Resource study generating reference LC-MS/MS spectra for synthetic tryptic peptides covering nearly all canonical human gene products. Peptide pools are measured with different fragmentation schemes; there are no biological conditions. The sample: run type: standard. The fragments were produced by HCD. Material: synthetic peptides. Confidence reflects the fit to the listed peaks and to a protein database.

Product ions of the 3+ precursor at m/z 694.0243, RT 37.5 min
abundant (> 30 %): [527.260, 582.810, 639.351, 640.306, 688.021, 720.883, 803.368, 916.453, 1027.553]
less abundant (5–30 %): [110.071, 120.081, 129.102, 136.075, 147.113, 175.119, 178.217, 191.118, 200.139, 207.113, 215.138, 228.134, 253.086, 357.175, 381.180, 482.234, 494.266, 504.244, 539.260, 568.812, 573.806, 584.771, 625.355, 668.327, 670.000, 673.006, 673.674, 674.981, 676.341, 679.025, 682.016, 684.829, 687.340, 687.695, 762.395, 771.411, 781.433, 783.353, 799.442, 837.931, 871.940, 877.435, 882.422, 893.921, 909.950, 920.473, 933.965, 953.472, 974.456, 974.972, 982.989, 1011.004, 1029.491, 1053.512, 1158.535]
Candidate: RGQTVLGSIDHLYTGSGYR
Certainty: 0.99
Modified residues: none; Chemical formula: C90H142N28O29; Precursor mass error: +0.6 ppm; Share of listed intensity explained: 61%; Measured neutral mass: 2079.051 Da; Residues whose order the peaks leave open: R1-G2, Q3-G7, S16-G17
Fragment assignments:
ion	m/z
y1	175.119
y4	482.234
y5	539.260
y6	640.306
y7	803.368
y8	916.453
y9	1053.512
y9 2+	527.260
y10 2+	584.771
y12 2+	684.829
y17 2+	933.965
b8	799.442
b10	1027.553
b11 2+	582.810
b12 2+	639.351
b13 2+	720.883
b14 2+	771.411
b17 2+	871.940
b18 2+	953.472
b8-H2O	781.433
b11-H2O 2+	573.806
b14-H2O 2+	762.395
precursor-H2O 3+	688.021
immonium H	110.071
immonium Y	136.075